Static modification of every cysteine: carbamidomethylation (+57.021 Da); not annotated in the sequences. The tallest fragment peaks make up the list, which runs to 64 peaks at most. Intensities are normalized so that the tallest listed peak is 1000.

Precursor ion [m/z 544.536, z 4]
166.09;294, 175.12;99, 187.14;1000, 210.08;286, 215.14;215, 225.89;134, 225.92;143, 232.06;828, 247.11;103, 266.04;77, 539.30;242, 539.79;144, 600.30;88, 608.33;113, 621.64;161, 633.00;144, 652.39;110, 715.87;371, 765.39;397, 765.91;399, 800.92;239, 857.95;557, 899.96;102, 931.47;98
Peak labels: {"y1": 175.12, "y8 2+": 539.79, "y9 2+": 608.33, "y11 2+": 715.87, "y12 2+": 765.39, "y13 2+": 800.92, "y14 2+": 857.95, "y15 2+": 931.47, "b2": 215.14, "a2": 187.14, "int. VM(+15.99)": 247.11}
Candidates, best first:
1) TIVM(+15.99)NAVSQHFRPEFINR, 99%
Elemental formula: C96H151N29O27S
Calculated mass: 2174.1055 Da
Intensity explained: 53%
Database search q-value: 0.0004

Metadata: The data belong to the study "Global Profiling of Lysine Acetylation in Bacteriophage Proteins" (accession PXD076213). Digested with trypsin. Mass spectrometer Q Exactive HF, fragmentation HCD.